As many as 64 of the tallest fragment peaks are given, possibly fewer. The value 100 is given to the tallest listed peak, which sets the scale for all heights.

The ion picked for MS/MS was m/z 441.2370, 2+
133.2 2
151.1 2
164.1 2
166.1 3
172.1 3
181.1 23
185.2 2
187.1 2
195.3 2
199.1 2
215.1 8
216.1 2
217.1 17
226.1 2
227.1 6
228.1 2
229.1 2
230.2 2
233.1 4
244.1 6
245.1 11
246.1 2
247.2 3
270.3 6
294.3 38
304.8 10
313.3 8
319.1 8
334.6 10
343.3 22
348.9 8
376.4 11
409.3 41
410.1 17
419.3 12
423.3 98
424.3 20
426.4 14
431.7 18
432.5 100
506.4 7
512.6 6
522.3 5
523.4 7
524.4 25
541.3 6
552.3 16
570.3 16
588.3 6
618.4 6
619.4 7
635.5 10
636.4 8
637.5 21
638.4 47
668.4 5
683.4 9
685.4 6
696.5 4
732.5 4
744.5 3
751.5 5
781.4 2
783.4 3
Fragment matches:
m/z 181.1: y1 +R(+6.02)
m/z 294.3: y2 +I
m/z 423.3: y3 +E
m/z 524.4: y4 +T
m/z 637.5: y5 +L
m/z 245.1: b2 +ED
m/z 588.3: b5 +LTE
m/z 506.4: y4-18
m/z 619.4: y5-18
m/z 227.1: b2-18
m/z 570.3: b5-18
m/z 683.4: b6-18
m/z 217.1: a2
m/z 432.5: precursor-18^2+
m/z 424.3: y3 isotope
Putative peptide: EDLTEIR(+6.02)
Chance of being right: 0.99
PTMs: a heavy SILAC label on R7
Elemental formula: C30[13C]6H62N10O15
Mass error: -0.3 ppm
Explained intensity: 52%
Observed mass: 880.459 Da

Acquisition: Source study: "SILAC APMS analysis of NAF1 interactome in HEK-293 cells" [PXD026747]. In terms of species, the sample is from Homo sapiens. Experimental condition: strain: Flp-In T-REx 293; material: cells; time: 3 h induction. The proteins underwent trypsin digestion. Data acquired on LTQ Orbitrap Elite. Fragment masses are of low resolution, good to about 0.5 m/z.